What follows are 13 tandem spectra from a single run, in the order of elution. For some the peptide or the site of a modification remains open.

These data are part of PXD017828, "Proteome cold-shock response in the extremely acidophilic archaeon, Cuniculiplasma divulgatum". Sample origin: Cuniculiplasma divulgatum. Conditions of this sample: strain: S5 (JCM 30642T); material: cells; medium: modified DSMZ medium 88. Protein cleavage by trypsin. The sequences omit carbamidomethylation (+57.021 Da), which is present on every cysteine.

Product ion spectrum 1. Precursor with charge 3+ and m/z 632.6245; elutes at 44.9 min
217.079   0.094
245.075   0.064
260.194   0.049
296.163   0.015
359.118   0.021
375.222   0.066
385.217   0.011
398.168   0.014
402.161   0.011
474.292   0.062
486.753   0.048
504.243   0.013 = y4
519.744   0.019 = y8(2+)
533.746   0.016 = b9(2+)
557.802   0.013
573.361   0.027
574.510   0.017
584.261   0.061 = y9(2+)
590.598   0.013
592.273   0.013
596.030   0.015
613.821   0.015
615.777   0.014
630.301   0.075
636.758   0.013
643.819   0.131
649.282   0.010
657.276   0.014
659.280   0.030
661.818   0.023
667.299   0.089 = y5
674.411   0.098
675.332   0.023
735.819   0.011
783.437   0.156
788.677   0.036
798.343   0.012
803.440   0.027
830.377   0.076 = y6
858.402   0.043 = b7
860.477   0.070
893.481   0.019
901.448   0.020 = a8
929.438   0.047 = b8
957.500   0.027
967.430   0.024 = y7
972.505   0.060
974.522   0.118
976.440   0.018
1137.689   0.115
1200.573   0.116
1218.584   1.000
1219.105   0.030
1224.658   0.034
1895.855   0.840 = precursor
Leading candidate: RDELSQEAHYYAEER (probable)
Modified residues: none | Precursor mass error: +3.7 ppm | Backbone bonds with an ion: 6 of 14

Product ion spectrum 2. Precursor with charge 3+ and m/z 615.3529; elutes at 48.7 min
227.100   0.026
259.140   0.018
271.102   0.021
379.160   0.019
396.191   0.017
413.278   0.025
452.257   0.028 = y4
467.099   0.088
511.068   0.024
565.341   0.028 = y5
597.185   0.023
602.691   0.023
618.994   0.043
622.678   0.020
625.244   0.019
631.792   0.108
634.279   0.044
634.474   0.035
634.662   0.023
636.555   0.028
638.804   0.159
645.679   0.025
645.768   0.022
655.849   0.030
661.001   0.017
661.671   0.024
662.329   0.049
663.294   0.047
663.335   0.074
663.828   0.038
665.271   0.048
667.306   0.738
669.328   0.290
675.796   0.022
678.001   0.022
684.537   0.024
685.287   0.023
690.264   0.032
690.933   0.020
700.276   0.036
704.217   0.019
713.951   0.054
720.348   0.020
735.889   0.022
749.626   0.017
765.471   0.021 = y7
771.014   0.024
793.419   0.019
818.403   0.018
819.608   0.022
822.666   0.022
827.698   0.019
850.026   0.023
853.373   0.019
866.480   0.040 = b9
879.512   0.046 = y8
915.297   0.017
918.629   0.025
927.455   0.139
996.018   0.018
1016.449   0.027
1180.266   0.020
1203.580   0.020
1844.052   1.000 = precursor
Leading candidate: VRPANTLGGVNSIIAHPK (probable)
Modified residues: none | Precursor mass error: -3.2 ppm | Backbone bonds with an ion: 5 of 17

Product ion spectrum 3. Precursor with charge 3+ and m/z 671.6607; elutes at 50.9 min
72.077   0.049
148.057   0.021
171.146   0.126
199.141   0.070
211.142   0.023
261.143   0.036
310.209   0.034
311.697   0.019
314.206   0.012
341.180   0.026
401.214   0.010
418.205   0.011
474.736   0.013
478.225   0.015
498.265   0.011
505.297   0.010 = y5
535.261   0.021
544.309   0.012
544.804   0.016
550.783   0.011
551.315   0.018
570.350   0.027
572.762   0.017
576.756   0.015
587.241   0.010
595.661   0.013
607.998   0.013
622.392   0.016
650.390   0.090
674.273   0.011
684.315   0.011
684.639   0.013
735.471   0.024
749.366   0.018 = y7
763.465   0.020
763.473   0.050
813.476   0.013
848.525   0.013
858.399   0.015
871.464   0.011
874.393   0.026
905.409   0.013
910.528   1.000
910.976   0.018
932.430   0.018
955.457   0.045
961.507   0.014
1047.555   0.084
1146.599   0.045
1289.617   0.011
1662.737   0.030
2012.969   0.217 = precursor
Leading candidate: NPGANHSPQFTIDESALSK (uncertain)

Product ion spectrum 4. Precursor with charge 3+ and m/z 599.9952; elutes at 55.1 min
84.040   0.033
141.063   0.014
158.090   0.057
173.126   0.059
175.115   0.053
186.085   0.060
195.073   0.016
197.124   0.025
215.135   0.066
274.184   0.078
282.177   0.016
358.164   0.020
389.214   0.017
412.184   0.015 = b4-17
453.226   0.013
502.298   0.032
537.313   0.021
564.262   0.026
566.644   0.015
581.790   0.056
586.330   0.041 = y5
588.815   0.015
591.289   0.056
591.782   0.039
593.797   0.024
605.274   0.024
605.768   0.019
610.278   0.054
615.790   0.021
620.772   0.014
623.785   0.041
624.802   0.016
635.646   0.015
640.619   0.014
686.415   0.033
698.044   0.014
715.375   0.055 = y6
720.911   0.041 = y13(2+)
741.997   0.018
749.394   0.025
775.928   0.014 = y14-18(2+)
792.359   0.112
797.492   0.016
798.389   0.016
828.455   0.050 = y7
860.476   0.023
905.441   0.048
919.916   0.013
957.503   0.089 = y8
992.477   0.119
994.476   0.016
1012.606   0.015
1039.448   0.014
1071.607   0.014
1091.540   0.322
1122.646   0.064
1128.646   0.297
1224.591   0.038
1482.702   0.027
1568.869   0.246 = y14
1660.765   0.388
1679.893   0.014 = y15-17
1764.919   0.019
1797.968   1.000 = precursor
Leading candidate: TQQASVLIEIEGERPK (probable)
Modified residues: none | Precursor mass error: +0.3 ppm | Backbone bonds with an ion: 6 of 15

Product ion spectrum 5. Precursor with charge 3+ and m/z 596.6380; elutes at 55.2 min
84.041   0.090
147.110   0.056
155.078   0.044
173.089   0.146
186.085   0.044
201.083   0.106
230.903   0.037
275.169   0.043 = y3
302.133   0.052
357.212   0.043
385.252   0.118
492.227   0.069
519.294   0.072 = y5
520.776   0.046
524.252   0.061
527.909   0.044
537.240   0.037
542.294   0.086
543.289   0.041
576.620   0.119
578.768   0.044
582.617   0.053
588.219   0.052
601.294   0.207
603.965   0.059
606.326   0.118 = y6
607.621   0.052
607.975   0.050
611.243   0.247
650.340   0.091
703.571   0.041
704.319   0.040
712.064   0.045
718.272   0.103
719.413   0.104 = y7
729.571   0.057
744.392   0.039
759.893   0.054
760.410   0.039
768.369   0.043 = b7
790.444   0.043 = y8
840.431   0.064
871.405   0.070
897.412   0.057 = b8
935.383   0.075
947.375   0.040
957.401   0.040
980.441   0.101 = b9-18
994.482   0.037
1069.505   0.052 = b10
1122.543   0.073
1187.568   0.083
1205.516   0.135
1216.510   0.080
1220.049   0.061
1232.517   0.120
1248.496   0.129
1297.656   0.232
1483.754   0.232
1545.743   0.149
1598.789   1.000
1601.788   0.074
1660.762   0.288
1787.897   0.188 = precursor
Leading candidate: MIHGTIDETAISPFAGK (probable)
Modified residues: none | Precursor mass error: -0.1 ppm | Backbone bonds with an ion: 7 of 16

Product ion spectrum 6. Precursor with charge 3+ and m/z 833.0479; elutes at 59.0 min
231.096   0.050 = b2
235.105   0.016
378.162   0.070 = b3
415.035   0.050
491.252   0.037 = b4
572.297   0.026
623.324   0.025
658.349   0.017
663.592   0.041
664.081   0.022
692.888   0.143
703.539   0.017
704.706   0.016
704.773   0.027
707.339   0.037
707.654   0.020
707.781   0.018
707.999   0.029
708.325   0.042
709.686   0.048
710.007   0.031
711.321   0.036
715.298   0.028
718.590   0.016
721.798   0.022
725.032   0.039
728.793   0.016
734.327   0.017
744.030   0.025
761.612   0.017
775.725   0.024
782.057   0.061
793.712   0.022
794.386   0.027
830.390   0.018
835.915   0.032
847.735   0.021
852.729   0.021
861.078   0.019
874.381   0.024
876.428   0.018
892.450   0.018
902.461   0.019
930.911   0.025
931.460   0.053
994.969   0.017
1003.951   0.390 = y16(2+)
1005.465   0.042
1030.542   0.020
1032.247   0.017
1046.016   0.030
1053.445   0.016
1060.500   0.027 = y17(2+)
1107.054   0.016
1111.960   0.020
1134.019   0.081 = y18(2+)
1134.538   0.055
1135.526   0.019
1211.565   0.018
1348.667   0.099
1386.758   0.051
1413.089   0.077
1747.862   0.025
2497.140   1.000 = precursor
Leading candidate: TEFIPYSEEKQEIDYDSFEK (uncertain)

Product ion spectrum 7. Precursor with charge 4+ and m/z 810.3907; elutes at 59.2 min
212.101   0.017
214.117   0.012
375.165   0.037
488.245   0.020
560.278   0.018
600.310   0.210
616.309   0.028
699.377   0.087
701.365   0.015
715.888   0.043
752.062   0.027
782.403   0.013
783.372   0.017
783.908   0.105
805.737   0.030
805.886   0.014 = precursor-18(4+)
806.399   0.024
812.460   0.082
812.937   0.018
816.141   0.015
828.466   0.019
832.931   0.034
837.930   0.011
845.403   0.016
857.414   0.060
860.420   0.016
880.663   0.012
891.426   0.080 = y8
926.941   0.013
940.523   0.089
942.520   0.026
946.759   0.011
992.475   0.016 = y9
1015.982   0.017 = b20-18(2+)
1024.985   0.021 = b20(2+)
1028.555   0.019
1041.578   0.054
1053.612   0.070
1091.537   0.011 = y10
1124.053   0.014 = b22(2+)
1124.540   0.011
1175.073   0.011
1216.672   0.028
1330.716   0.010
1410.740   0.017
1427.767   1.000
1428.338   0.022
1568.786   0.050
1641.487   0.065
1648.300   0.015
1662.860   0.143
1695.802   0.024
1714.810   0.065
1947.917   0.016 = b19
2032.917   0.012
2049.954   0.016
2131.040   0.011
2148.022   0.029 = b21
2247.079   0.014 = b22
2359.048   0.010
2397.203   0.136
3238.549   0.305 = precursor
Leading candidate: GGLYHSQSGEAYFAHTAGLTVVTPSNPYDAK (uncertain)

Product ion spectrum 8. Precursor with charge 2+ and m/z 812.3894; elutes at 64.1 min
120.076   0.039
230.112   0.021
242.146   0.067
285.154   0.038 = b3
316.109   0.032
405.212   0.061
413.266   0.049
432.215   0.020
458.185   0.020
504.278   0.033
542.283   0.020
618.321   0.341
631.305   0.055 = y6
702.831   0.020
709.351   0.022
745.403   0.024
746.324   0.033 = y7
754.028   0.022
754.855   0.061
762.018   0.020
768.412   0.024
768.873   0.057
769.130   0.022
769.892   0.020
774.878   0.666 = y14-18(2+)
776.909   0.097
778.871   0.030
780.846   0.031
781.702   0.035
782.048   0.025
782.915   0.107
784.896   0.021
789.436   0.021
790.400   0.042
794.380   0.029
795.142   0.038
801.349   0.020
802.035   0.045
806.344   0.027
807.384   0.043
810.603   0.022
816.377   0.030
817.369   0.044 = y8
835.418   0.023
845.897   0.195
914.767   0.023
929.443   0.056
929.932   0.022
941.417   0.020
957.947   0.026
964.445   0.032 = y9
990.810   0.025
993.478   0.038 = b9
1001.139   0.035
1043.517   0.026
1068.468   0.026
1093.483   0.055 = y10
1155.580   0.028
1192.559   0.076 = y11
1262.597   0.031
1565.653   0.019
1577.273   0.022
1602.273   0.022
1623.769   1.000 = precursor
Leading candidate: GNLFVEFADPDSNAK (secure)
Modified residues: none | Precursor mass error: +4.1 ppm | Backbone bonds with an ion: 7 of 14

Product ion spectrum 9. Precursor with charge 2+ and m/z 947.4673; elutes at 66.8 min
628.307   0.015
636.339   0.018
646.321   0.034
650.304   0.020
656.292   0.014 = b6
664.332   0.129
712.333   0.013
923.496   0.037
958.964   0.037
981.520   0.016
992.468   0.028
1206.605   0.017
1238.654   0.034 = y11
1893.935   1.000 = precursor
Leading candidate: SNDPELGIDQYGTMLLK (uncertain)

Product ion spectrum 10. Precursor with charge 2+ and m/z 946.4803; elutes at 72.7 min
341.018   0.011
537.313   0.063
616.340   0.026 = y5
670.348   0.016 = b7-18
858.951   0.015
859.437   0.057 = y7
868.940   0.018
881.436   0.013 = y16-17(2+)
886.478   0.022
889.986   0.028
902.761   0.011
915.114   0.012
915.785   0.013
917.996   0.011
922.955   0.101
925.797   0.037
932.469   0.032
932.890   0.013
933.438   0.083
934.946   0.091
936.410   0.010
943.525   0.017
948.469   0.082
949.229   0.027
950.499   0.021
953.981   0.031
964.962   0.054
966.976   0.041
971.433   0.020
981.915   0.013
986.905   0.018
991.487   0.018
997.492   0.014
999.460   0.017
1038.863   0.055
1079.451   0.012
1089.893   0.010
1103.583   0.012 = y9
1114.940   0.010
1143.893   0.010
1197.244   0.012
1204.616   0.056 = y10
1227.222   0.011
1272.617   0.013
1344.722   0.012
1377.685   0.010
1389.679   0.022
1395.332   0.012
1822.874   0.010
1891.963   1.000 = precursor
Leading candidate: LTSGESITLMGWAQEIR (probable)
Modified residues: none | Precursor mass error: -2.6 ppm | Backbone bonds with an ion: 4 of 16

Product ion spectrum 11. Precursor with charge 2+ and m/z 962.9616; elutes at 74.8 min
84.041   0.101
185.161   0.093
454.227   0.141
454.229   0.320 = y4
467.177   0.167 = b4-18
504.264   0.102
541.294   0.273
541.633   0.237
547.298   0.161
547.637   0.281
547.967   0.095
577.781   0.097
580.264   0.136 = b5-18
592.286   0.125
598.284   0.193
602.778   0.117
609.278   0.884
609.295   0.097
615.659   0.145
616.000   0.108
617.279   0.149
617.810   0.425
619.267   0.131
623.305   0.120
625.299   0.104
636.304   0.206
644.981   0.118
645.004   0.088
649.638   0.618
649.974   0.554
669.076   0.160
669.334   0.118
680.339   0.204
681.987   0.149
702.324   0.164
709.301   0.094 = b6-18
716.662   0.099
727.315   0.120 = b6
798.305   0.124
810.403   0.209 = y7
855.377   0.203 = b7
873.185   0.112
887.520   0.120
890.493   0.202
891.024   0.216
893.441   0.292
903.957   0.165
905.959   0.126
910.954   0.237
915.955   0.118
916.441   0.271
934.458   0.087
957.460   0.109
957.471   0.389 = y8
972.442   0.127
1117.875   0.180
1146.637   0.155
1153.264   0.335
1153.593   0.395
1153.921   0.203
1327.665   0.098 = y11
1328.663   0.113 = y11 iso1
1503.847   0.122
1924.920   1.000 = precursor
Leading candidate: EPEEIEQIFDQISYGK (probable)
Modified residues: none | Precursor mass error: -0.8 ppm | Backbone bonds with an ion: 6 of 15

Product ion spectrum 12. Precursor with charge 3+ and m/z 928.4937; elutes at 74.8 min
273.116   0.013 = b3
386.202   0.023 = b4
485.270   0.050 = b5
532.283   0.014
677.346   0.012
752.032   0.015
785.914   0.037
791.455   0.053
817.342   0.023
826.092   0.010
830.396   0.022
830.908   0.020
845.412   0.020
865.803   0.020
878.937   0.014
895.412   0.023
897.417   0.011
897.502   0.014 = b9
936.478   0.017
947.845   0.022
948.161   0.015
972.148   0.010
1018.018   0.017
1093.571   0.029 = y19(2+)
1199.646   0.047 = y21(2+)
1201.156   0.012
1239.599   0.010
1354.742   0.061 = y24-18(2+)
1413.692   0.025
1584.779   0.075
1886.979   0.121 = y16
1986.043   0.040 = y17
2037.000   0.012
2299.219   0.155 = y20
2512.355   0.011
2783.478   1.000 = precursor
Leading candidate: GSQLVIEAVPEIPELKEEVFNSVEK (probable)
Modified residues: none | Precursor mass error: -1.7 ppm | Backbone bonds with an ion: 6 of 24

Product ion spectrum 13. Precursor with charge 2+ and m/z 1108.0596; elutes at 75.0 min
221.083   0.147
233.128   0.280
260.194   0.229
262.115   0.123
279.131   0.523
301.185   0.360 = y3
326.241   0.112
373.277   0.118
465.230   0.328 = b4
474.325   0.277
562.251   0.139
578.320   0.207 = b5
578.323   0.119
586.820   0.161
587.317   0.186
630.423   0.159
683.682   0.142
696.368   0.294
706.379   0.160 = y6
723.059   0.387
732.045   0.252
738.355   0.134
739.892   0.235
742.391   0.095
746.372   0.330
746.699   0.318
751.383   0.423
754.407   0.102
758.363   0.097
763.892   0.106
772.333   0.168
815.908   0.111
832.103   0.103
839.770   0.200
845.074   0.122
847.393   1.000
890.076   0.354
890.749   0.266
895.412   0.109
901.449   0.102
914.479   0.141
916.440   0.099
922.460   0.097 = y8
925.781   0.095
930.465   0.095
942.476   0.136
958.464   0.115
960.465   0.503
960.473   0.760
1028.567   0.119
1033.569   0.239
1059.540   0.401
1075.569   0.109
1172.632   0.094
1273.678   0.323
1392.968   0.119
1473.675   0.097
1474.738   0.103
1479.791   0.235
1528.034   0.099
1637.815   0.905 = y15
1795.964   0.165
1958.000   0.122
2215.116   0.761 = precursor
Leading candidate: TTYVIPGDVLAYSEEYLPGK (probable)
Modified residues: none | Precursor mass error: -2.2 ppm | Backbone bonds with an ion: 5 of 19